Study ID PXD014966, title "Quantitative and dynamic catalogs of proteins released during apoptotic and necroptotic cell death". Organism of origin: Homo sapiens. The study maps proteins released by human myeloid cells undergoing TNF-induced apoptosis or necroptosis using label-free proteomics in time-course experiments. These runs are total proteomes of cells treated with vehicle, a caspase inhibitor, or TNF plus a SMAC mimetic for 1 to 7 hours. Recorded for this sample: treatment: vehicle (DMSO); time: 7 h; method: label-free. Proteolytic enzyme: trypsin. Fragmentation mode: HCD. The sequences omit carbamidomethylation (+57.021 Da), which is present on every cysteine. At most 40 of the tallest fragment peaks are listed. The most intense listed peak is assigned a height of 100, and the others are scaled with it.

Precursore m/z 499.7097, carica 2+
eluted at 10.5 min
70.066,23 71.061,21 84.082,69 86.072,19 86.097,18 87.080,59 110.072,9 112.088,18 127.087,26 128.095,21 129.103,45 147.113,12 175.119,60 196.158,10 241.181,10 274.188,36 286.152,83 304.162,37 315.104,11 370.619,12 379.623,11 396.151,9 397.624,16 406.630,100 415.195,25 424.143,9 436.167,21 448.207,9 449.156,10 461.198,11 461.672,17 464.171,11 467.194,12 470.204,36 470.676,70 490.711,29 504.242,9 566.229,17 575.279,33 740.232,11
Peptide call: KLEAAEER, carrying an iron(III) ion in place of three protons (+52.911 Da) at an undetermined site, highly likely
Neutral mass: 997.405 Da
Peak annotations: Imm-K-NH3 = 84.08, Imm-L/I = 86.10, Imm-R-NH3 = 112.09, y1 = 175.12, y2-H2O = 286.15, y2 = 304.16, a3 = 396.15, y3-H2O = 415.20, b3 = 424.14, precursor-H2O²⁺ = 490.71, y4 = 504.24, y5 = 575.28